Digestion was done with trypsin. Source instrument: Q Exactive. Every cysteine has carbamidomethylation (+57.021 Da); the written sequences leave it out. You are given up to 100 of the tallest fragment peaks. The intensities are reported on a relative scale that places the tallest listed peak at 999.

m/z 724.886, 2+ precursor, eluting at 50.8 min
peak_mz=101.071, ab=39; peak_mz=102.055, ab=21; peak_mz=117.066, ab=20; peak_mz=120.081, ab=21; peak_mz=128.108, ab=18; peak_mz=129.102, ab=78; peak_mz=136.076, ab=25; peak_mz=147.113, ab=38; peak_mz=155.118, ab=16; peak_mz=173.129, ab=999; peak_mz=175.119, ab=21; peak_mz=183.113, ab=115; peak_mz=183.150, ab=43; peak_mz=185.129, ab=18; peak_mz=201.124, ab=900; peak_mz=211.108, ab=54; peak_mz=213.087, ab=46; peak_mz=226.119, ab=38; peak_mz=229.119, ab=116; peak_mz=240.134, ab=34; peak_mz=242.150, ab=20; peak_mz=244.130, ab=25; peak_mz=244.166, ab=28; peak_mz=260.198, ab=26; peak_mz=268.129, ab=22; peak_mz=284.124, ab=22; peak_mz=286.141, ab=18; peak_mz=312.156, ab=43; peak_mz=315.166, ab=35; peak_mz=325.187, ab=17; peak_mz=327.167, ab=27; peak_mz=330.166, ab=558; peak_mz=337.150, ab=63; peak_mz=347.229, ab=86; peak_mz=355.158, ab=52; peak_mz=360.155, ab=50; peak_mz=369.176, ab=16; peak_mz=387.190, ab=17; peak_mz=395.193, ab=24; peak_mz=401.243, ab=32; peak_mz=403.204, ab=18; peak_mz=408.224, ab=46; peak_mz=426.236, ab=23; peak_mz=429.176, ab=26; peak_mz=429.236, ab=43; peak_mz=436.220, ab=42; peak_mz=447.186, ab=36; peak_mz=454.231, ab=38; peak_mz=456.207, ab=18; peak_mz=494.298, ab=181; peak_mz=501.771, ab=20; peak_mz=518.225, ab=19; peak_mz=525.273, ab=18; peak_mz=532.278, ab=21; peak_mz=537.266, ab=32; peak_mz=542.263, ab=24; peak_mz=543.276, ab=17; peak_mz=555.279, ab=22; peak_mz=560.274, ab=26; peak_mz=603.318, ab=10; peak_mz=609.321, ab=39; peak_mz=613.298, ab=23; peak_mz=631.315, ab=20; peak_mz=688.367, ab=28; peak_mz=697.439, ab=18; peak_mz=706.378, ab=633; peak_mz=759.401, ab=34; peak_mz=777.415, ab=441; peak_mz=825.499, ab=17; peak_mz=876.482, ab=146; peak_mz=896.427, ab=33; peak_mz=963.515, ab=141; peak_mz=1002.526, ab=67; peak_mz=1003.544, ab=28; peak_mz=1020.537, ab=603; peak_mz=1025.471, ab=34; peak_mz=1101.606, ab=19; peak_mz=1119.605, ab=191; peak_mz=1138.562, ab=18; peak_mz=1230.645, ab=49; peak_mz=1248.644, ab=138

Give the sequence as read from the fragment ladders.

Charge 2+ and m/z 724.886 put the neutral mass of the precursor at 1447.757 Da.

y ions, from the C-terminus, starting at water plus a proton (19.018):
y1 147.113: +128.095 = K
y2 260.198: +113.085 = L/I
y3 347.229: +87.031 = S
y4 494.298: +147.069 = F
y5 609.321: +115.023 = D
y6 706.378: +97.057 = P
y7 777.415: +71.037 = A
y8 876.482: +99.067 = V
y9 963.515: +87.033 = S
y10 1020.537: +57.022 = G
y11 1119.605: +99.068 = V
y12 1248.644: +129.039 = E
Remainder from the last y ion to MH+: 200.12 = a gap, perhaps L/I + S, or T + V

For the b series, read from the N-terminus and start from a proton (1.007):
b2 201.124: +200.117 = a gap, perhaps L/I + S, or T + V
b3 330.166: +129.042 = E
b4 429.236: +99.070 = V

From these steps alone: <200.117>EVGSVAPDFSLK. Each L may be isoleucine.

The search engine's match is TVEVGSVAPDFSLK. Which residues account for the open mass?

The gap of 200.117 is TV, calculated 200.116.
The peptide's calculated mass is 1447.756 Da.

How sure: 0.99
Annotation:
a2: 173.13
b2: 201.12
y6: 706.38
y10: 1020.54
b3: 330.17
y7: 777.42
y11: 1119.61
y4: 494.30
y8: 876.48
y9: 963.52
y12: 1248.64
VE internal: 229.12
b2-H2O: 183.11
y3: 347.23
y1-H2O: 129.10
y10-H2O: 1002.53
VE-H2O internal: 211.11
PDF internal: 360.16
y12-H2O: 1230.65
PD internal: 213.09
b3-H2O: 312.16
b4: 429.24
y5: 609.32
VGS-H2O internal: 226.12
y1: 147.11
PDFS internal: 447.19
GSVA internal: 315.17
y7-H2O: 759.40
a4: 401.24
y6-H2O: 688.37
PDFSL internal: 560.27
y2: 260.20
VGS internal: 244.13
EVG-H2O internal: 268.13
b6-H2O: 555.28
APD internal: 284.12
E immonium: 102.06
F immonium: 120.08
y10-H2O^2: 501.77
EVG internal: 286.14